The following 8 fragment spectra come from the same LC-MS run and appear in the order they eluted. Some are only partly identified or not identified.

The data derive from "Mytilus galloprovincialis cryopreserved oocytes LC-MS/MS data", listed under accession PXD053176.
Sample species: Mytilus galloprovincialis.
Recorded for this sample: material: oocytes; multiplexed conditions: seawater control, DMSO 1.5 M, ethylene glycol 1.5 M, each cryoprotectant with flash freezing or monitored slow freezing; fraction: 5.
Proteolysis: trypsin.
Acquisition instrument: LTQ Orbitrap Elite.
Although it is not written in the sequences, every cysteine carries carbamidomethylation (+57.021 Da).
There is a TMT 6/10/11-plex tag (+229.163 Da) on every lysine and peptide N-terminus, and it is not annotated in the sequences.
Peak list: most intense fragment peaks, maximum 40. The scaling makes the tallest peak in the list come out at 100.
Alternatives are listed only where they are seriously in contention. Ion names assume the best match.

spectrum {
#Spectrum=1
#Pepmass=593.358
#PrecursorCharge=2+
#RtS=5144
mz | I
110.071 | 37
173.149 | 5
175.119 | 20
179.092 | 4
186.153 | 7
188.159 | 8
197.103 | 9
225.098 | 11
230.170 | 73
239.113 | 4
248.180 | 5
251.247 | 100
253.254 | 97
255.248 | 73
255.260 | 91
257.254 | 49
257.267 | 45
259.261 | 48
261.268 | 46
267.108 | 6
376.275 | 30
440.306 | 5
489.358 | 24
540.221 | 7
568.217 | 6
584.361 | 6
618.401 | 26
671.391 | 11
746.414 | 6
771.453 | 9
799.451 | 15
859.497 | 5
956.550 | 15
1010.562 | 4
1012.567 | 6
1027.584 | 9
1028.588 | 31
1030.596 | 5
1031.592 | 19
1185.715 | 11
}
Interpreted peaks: 175.119 y1, 746.414 y7, 859.497 y8, 440.306 b2, 584.361 b4, 671.391 b5, 799.451 b6, 771.453 a6, 1185.715 p, 230.170 tag ion
Sequence: PISGSQIVR (confidence 0.90)

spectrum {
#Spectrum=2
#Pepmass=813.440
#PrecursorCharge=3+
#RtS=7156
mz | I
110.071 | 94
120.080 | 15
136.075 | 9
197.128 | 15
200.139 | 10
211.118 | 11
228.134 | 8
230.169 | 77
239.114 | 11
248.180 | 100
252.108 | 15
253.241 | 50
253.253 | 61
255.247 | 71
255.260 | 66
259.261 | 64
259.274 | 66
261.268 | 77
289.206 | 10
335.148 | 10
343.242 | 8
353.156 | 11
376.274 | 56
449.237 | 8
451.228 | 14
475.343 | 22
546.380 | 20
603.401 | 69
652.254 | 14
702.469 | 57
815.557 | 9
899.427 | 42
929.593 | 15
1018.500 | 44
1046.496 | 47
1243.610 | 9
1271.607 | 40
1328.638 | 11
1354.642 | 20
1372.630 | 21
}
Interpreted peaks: 376.274 y1, 475.343 y2, 546.380 y3, 603.401 y4, 702.469 y5, 815.557 y6, 929.593 y7, 899.427 b6, 1046.496 b7, 1271.607 b9, 1354.642 b10-H2O, 1018.500 a7, 1243.610 a9, 228.134 int. VGA, 335.148 int. THN-H2O, 353.156 int. THN, 110.071 imm H, 120.080 imm F, 230.169 tag ion
Sequence: QLEDN[Ammonia-loss]SFPQTHNIVGAVK (confidence 0.35) / Q[Ammonia-loss]LEDNSFPQTHNIVGAVK (confidence 0.35)

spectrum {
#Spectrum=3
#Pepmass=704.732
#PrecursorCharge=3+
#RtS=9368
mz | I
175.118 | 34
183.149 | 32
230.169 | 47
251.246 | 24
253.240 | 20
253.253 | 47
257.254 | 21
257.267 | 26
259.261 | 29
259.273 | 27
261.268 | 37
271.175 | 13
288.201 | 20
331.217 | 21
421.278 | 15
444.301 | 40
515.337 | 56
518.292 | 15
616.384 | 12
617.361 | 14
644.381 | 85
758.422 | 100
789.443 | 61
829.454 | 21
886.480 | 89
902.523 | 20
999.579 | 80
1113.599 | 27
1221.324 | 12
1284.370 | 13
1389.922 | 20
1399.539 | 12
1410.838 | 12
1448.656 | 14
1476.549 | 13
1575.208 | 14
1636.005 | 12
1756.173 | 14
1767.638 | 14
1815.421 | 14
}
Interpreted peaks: 175.118 y1, 288.201 y2, 518.292 y4, 617.361 y5, 789.443 y7, 902.523 y8, 331.217 b1, 444.301 b2, 515.337 b3, 644.381 b4, 758.422 b5, 829.454 b6, 886.480 b7, 1113.599 b9, 271.175 y2-NH3, 616.384 a4, 230.169 tag ion
Sequence: TLAENAGLNPIATVTELR (confidence 0.99)

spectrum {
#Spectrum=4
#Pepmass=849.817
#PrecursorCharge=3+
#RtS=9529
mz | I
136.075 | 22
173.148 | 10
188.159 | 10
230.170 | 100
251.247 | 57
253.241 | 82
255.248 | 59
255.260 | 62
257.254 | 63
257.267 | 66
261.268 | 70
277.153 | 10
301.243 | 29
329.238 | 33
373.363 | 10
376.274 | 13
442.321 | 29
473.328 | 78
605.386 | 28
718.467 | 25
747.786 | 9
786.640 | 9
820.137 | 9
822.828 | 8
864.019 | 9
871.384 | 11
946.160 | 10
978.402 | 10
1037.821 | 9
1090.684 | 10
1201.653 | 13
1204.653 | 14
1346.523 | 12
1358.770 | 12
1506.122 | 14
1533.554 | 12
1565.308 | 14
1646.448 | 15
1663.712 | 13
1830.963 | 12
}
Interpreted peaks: 376.274 y1, 473.328 y2, 1358.770 y10, 329.238 b1, 442.321 b2, 605.386 b3, 718.467 b4, 301.243 a1, 136.075 imm Y, 230.170 tag ion
Sequence: VLYLLGADN[Deamidated]GTITREDIPK (confidence 0.75)

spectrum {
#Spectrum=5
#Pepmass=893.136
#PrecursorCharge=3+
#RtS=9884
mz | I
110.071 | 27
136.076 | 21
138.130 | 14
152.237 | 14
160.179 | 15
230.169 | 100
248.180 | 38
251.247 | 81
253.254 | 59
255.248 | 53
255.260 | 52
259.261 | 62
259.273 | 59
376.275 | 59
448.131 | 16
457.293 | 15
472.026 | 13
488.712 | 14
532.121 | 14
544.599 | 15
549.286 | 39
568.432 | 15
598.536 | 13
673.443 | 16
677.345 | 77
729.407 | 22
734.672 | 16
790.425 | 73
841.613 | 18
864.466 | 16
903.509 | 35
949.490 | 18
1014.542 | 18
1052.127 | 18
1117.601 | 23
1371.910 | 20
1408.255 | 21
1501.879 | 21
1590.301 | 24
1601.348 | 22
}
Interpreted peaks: 376.275 y1, 949.490 y6, 549.286 b3, 677.345 b4, 790.425 b5, 903.509 b6, 1014.542 b7-NH3, 230.169 tag ion
Sequence: FGDQILQIN[Deamidated]GQNVAGWNTDK (confidence 0.60) / FGDQILQINGQN[Deamidated]VAGWNTDK (confidence 0.10)

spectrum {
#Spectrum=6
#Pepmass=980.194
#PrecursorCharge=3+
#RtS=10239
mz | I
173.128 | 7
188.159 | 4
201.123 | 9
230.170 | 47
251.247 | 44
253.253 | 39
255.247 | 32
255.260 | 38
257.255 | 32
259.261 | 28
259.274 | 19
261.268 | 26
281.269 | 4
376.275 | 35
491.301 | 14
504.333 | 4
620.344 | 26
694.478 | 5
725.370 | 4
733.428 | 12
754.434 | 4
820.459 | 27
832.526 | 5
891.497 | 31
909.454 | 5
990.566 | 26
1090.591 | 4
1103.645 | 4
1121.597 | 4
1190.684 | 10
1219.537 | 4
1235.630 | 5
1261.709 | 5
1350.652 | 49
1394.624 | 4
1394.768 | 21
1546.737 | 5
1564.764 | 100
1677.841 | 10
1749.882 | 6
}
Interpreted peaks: 376.275 y1, 491.301 y2, 620.344 y3, 733.428 y4, 820.459 y5, 891.497 y6, 990.566 y7, 1103.645 y8, 1190.684 y9, 1261.709 y10, 230.170 tag ion
Sequence: KNECENDVDIASIVASIEDK picked at isotope +2 (confidence 0.85)

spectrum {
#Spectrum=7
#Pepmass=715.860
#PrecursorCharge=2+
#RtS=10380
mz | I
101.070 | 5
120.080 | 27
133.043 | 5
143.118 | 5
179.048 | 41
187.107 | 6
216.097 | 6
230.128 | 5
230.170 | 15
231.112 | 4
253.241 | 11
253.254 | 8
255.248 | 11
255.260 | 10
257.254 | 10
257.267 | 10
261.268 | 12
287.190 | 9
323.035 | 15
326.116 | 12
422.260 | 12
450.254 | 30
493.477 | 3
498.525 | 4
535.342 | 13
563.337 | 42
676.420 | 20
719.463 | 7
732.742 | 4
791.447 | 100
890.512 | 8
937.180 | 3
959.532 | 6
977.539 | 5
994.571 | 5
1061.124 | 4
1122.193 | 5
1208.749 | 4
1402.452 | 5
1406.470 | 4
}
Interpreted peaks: 179.048 y1, 326.116 y2, 287.190 b1, 450.254 b2, 563.337 b3, 676.420 b4, 791.447 b5, 890.512 b6, 977.539 b7, 959.532 b7-H2O, 422.260 a2, 535.342 a3, 187.107 int. VS, 216.097 int. SQ, 101.070 imm Q, 120.080 imm F, 133.043 imm C(cam), 230.170 tag ion
Sequence: GYILDVSQFC (confidence 0.99)

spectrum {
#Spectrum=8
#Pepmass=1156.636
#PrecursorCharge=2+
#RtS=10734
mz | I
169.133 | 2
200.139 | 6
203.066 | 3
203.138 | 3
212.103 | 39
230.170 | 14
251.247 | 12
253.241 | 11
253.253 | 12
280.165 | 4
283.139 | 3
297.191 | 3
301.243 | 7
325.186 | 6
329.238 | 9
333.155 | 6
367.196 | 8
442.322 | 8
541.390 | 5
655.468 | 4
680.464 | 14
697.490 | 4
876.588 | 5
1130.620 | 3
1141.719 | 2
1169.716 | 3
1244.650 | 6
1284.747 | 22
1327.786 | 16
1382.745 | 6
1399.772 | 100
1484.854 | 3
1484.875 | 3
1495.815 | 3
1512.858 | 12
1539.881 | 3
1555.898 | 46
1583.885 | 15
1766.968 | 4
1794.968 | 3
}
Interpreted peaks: 203.138 y2, 329.238 b1, 442.322 b2, 541.390 b3, 697.490 b4, 1169.716 b8, 1284.747 b9, 1399.772 b10, 1512.858 b11, 1583.885 b12, 680.464 b4-NH3, 876.588 b6-NH3, 1382.745 b10-NH3, 301.243 a1, 1141.719 a8, 1484.854 a11, 1555.898 a12, 203.066 int. SD, 212.103 int. PN, 283.139 int. APN, 325.186 int. PNI, 230.170 tag ion
Sequence: VIVRPVFEDDLAPNISDAL (confidence 0.99)